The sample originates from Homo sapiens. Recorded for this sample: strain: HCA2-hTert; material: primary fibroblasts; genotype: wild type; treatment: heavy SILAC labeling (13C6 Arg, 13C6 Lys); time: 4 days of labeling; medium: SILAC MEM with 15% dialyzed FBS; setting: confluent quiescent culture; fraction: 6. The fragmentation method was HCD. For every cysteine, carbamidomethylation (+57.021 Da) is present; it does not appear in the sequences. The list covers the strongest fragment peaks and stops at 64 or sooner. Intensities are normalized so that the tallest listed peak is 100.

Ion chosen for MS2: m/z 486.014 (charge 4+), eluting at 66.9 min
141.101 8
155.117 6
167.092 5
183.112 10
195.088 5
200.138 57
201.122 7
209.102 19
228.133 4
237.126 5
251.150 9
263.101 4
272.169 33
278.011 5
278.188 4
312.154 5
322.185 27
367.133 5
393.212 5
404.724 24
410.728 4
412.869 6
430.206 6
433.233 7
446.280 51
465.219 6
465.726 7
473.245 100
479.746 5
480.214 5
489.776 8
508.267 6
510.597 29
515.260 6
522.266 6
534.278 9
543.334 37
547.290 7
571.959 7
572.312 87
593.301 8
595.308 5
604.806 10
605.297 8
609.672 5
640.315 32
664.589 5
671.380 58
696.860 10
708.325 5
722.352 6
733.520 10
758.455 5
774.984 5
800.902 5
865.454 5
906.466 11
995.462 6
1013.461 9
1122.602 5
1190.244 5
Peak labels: y4 (473.245), y4++ (237.126), y5 +V (572.312), y6 +V (671.380), y7++ +H (404.724), y8 +G (865.454), y8++ (433.233), y9++ +L (489.776), y10++ +D (547.290), y11++ +D (604.806), y12++ +A (640.315), y13++ +L (696.860), y14+++ +H (510.597), y15++ +A (800.902), y15+++ (534.278), y17+++ +LL (609.672), b2 +NL (228.133), a2 (200.138), internal-GH-CO (167.092), internal-GH (195.088), internal-AH (209.102), internal-HL (251.150), internal-LAH (322.185)
Putative peptide: NLLAHLADDLGHVVPNSR
Probability correct: 99%
Also possible: none close
Mods: none
Molecular formula: C84H137N27O26
Calculated monoisotopic mass: 1940.0228 Da
Matched intensity: 61%
Backbone bonds with an ion: 14 of 17
From protein: Large ribosomal subunit protein mL50 (MRPL50, Q8N5N7)
Taxon: Homo sapiens